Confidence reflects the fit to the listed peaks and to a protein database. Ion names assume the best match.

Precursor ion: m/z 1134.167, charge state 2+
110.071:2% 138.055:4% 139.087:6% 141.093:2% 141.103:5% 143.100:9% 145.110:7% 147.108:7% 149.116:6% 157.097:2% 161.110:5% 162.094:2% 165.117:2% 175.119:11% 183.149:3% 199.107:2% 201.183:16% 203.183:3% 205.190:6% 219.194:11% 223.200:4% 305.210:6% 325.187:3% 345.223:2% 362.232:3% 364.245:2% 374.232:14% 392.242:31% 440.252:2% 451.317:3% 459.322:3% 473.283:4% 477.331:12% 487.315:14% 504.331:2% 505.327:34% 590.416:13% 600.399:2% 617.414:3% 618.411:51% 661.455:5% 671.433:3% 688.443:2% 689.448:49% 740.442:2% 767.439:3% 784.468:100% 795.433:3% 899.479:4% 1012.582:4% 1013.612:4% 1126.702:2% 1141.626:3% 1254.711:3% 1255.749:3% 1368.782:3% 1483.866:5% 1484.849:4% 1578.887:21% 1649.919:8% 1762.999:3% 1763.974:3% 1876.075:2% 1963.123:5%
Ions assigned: 175.119 [y1 +R], 345.223 [y3 +AV], 473.283 [y4 +Q], 784.468 [y7 +PTI], 899.479 [y8 +D], 1012.582 [y9 +I], 1141.626 [y10 +E], 1254.711 [y11 +L], 1578.887 [y14 +PLN], 1649.919 [y15 +A], 1762.999 [y16 +L], 1876.075 [y17 +L], 392.242 [b1 +[+304.2054]-S], 505.327 [b2 +L], 618.411 [b3 +L], 689.448 [b4 +A], 1013.612 [b7 +PLN], 1126.702 [b8 +L], 1255.749 [b9 +E], 1483.866 [b11 +ID], 767.439 [y7-NH3], 487.315 [b2-H2O], 600.399 [b3-H2O], 671.433 [b4-H2O], 364.245 [a1], 477.331 [a2], 590.416 [a3], 661.455 [a4], 199.107 [PT internal], 325.187 [PLN internal], 440.252 [PTIQ internal], 305.210 [cleaved tag]
Best match: [+304.2054]-SLLAPLNLEIDPTIQAVR, high
Molecular formula: C95[13C]7H175N26[15N]O30
Theoretical neutral mass: 2266.3203 Da
Intensity explained: 73%
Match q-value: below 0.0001
Order taken from the database: P5-N7, P12-I14, A16-V17

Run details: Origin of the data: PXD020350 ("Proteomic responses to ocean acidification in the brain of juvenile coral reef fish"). Biological source: Acanthochromis polyacanthus. Sample conditions: material: whole brain; time: juvenile, 5 weeks old; extract: protein, tryptic peptides, SCX fractionated; mixed channels: control and elevated CO2 (short-term, long-term, inter-generational) for sensitive and tolerant parental phenotypes. The proteins were cleaved with trypsin. Data acquired on Q Exactive HF.